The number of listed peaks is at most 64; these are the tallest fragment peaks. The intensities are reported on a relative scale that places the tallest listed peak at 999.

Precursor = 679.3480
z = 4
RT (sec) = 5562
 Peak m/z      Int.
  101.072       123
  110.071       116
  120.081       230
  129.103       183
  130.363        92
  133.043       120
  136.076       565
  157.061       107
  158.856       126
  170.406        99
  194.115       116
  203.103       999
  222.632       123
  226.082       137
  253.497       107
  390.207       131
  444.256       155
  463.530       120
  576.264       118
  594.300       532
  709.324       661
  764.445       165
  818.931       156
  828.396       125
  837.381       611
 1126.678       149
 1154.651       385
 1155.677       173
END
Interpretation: TENQDGKIPEKVTPVAAVQDGFTNR 60%; alternatively another sequence or form 40%
Neutral mass: 2713.363 Da
Annotated peaks: {"390.207": "y3", "594.300": "y5", "709.324": "y6", "837.381": "y7", "818.931": "b15^2", "203.103": "a2", "101.072": "imm Q", "120.081": "imm F"}

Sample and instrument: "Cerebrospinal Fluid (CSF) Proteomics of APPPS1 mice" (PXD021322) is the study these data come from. Source organism: Mus musculus. Recorded for this sample: material: cerebrospinal fluid; time: adult. The proteins had been digested by trypsin. Peptides were fragmented with HCD and the spectra were recorded on Q Exactive.